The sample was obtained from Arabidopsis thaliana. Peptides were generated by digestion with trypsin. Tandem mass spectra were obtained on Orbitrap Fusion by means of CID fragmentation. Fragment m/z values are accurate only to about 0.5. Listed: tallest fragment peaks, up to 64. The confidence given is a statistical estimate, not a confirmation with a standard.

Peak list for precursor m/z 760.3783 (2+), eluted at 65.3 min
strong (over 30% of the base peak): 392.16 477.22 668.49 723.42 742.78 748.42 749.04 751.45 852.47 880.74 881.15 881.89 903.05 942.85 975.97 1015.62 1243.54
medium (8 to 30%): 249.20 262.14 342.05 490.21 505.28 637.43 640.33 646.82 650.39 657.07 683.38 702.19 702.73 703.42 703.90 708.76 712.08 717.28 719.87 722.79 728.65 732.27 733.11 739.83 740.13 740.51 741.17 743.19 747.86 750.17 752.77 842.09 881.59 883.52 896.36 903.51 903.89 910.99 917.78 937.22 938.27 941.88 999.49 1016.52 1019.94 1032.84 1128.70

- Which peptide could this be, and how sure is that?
  1. LYDIYSQFLDSR 0.99

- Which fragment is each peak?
  249.20 [a2] | 262.14 [y2] | 392.16 [b3] | 490.21 [y4] | 505.28 [b4] | 637.43 [y5] | 640.33 [a5] | 650.39 [b5-H2O] | 668.49 [b5] | 703.90 [y11(2+)] | 751.45 [parent-H2O(2+)] | 852.47 [y7] | 883.52 [b7] | 1015.62 [y8] | 1016.52 [y8 isotope] | 1128.70 [y9] | 1243.54 [y10]